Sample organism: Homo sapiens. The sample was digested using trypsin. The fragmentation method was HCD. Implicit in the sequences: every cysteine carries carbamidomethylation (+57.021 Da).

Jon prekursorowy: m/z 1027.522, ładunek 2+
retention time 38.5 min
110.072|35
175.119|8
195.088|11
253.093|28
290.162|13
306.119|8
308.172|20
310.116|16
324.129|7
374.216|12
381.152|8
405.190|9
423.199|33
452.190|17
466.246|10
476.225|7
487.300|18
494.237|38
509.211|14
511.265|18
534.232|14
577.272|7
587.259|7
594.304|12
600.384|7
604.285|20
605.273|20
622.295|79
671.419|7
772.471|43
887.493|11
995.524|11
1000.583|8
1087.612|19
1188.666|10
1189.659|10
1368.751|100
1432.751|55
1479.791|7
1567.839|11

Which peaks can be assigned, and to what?
* 175.119 = y1+ +R
* 374.216 = y3+ +AQ
* 487.300 = y4+ +L
* 600.384 = y5+ +I
* 671.419 = y6+ +A
* 772.471 = y7+ +T
* 887.493 = y8+ +D
* 1000.583 = y9+ +L
* 1087.612 = y10+ +S
* 1188.666 = y11+ +T
* 1432.751 = y13+ +PM(+15.99)
* 308.172 = b3+ +LGH
* 423.199 = b4+ +D
* 494.237 = b5+ +A
* 622.295 = b6+ +Q
* 1368.751 = y13-CH4SO+
* 1567.839 = y15-CH4SO+
* 290.162 = b3-H2O+
* 405.190 = b4-H2O+
* 476.225 = b5-H2O+
* 604.285 = b6-H2O+
* 605.273 = b6-NH3+
* 594.304 = a6+
* 995.524 = parent-CH4SO++
* 195.088 = GH internal
* 253.093 = HD internal
* 310.116 = GHD internal
* 324.129 = HDA internal
* 381.152 = GHDA internal
* 452.190 = HDAQ internal
* 110.072 = immonium H

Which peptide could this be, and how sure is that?
LGHDAQPM(+15.99)TSLDTAILAQR (99%)